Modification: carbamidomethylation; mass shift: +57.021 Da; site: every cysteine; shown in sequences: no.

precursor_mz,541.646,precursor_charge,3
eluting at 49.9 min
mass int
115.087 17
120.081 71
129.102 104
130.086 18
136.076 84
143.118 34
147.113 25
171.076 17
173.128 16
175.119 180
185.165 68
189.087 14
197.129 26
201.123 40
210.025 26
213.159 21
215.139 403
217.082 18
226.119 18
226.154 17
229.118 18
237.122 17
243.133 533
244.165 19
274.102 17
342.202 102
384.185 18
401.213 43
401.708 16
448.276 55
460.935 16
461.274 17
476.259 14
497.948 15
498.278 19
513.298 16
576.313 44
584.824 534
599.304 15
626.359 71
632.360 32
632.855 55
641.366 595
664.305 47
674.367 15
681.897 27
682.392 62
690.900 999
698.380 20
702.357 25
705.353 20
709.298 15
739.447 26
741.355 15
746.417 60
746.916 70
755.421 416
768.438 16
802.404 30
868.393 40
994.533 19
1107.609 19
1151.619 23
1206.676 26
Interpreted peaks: 173.128 int. IS-CO, 175.119 y1, 185.165 int. VI-CO, 201.123 int. IS, 213.159 int. VI, 215.139 a2, 226.154 int. PK, 229.118 int. EV, 243.133 b2, 274.102 int. SGE, 342.202 b3, 384.185 y3-NH3, 401.213 y3, 448.276 y7^2, 460.935 y12^3, 576.313 y10-NH3^2, 584.824 y10^2, 626.359 y5, 632.360 y11-H2O^2, 632.855 y11-NH3^2, 641.366 y11^2, 681.897 y12-H2O^2, 682.392 y12-NH3^2, 690.900 y12^2, 739.447 y6, 746.417 y13-H2O^2, 746.916 y13-NH3^2, 755.421 y13^2, 1151.619 y10-NH3
Peptide: LEVISGERLPKPER
ID confidence: 99%
Mods: none
Elemental formula: C71H123N21O22
Calculated monoisotopic mass: 1621.9152 Da
Bond coverage: 9 of 13
Protein match: Alpha-actinin-4 (ACTN4, O43707)
Residues: 88-101
Precursor neutral mass: 1621.916 Da
Residues whose order the peaks leave open: S5-E7, P10-K11, P12-E13

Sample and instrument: The sample was sourced from Homo sapiens. Conditions of this sample: material: lung tissue; clinical group: adjacent non-malignant lung tissue; method: nanoLC-MS/MS, Q Exactive Plus, data-dependent, label-free. The technique used to fragment the peptides was HCD.